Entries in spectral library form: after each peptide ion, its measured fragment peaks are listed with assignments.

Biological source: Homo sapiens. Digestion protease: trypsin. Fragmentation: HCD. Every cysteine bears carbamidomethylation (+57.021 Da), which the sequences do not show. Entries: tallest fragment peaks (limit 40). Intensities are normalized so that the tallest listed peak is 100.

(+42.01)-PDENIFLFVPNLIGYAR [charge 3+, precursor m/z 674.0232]
102.093 3
117.329 4
120.080 55 immonium F
148.572 3
160.841 3
189.416 3
209.197 4
212.103 9 PN internal
249.812 3
311.159 3
325.183 6
356.071 3
379.668 6
393.241 4
452.255 18 y8++
466.243 10 y4+
473.182 3
498.182 26 b4+
541.681 3
579.321 11 y5+
611.264 43 b5+
612.278 8
692.405 9 y6+
712.328 6
758.331 44 b6+
806.442 14 y7+
815.026 3
825.394 5
861.924 5
871.417 21 b7+
886.444 4
903.501 100 y8+
910.447 5
957.613 4
1002.580 7 y9+
1018.488 6 b8+
1048.516 4
1149.637 7 y10+
1264.647 3
1423.377 3
Certainty: 0.99

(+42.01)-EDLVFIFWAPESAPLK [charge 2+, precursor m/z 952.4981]
110.577 8
140.718 8
156.522 7
177.678 8
196.191 7
207.389 8
208.266 9
236.489 7
239.083 9
244.683 9
261.472 7
268.085 7
287.086 43 b2+
301.965 8
348.953 8
357.251 26 y3+
367.835 8
372.175 26 a3+
400.168 100 b3+
481.218 12
499.235 72 b4+
547.424 7
628.292 10 b5-H2O+
646.304 54 b5+
712.541 8
741.408 78 y7+
759.386 24 b6+
812.442 57 y8+
889.385 8
946.003 8
998.521 59 y9+
1075.541 9
1127.977 12
1145.590 91 y10+
1218.918 10
1258.674 48 y11+
1326.147 9
1373.104 9
1405.748 68 y12+
1504.811 15 y13+
Certainty: 0.99

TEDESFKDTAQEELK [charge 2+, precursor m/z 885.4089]
129.102 68 y1-H2O+
130.086 32 y1-NH3+
136.062 23
147.113 60 y1+
152.057 59
175.120 16
203.102 47 a2+
231.097 49 b2+
245.077 28 ED internal
260.197 72 y2+
332.108 21 DES internal
346.124 54 b3+
371.227 21 y3-H2O+
389.238 22 y3+
475.168 29 b4+
518.278 29 y4+
544.192 20 b5-H2O+
562.205 27 b5+
648.329 23 y11++
691.275 26
703.848 23 y12-H2O++
704.339 19 y12-NH3++
712.845 39 y12++
717.374 20 y6+
770.361 78 y13++
818.427 45 y7+
863.894 23
876.403 60 p-H2O++
897.891 19
933.451 100 y8+
952.393 35 b8+
1061.547 60 y9+
1124.478 16 b10+
1208.614 45 y10+
1260.577 18
1295.642 50 y11+
1381.573 17 b12+
1510.623 35 b13+
1539.726 19 y13+
1623.696 17 b14+
Certainty: 0.99

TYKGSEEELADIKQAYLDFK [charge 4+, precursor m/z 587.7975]
101.071 8 immonium Q
102.055 38 immonium E
110.072 10
120.081 28 immonium F
129.102 100 y1-H2O+
130.086 11 y1-NH3+
136.076 46 immonium Y
147.113 22 y1+
185.128 8 LA internal
191.118 8
214.119 10
237.124 41 a2+
241.082 8
265.118 10 b2+
294.181 72 y2+
300.155 14 LAD internal
398.181 9 b7++
409.206 14 y3+
462.701 8 b8++
506.775 17 y8++
522.292 12 y4+
531.238 10
563.319 27 y9++
620.832 18 y10++
656.350 38 y11++
660.283 21
666.312 17 b6+
685.359 9 y5+
712.892 29 y12++
719.372 7
756.390 23 y6+
777.920 10
795.352 17 b7+
866.434 7 y7-H2O+
867.430 14 y7-NH3+
868.420 8
884.448 28 y7+
906.375 10 b8-H2O+
924.392 32 b8+
1012.546 14 y8+
Certainty: 0.99